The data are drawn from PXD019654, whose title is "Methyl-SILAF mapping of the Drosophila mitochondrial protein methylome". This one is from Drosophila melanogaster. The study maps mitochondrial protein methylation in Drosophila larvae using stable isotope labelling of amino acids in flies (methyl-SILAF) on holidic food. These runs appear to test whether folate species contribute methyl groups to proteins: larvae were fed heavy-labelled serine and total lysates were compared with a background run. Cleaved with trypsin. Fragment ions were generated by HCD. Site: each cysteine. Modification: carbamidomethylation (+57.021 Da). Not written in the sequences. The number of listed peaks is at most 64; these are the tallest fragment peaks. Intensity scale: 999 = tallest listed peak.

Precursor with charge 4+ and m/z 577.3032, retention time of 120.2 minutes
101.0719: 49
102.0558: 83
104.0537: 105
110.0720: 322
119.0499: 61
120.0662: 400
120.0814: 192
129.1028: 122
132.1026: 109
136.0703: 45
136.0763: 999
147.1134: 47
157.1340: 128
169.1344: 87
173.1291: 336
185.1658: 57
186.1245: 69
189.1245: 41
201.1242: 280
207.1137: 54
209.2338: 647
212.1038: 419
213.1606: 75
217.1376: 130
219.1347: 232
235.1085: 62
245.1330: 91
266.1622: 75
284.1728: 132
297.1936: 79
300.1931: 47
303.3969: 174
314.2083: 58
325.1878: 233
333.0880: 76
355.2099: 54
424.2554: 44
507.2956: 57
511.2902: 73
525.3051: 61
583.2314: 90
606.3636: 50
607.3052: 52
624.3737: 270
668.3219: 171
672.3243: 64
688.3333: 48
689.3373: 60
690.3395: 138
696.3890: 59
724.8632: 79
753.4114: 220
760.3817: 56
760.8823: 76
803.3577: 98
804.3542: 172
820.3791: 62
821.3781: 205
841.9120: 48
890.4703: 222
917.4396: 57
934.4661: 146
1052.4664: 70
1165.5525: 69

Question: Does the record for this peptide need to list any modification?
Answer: No.

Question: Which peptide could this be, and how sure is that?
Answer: TVVPNIYAIGDCIHGPMLAHK
Chance of being right: 0.99
Alternative assignments: -

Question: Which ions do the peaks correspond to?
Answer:
104.0537,imm(M)
110.0720,imm(H)
129.1028,y1-H2O
136.0763,imm(Y)
147.1134,y1
173.1291,a2
201.1242,b2
266.1622,y2-H2O
284.1728,y2
300.1931,b3
325.1878,int(PNI)
333.0880,int(GDC)
355.2099,y3
424.2554,int(VPNI)
511.2902,b5
606.3636,b6-H2O
624.3737,b6
668.3219,y12++
696.3890,y6
724.8632,y13++
753.4114,y7
760.3817,y14++
760.8823,y14++ isotope
841.9120,y15++
890.4703,y8

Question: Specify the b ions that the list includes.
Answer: b2, b3, b5 and b6.